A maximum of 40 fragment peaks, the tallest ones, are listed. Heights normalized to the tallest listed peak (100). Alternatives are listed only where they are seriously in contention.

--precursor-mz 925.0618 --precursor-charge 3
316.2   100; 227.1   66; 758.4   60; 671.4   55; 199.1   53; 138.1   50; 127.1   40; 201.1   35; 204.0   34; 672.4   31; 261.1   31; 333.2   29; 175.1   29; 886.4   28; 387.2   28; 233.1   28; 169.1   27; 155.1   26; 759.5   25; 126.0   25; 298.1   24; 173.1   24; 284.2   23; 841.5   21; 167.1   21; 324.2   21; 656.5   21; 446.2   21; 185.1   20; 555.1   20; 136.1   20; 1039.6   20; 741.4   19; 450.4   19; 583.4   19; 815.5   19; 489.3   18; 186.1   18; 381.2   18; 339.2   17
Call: no confident match
Measured neutral mass: 2772.164 Da

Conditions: Sampled organism(s): Mus musculus. The mass spectrometer was Orbitrap Fusion Lumos. Fragments were measured at unit resolution, so match them within 0.5 m/z.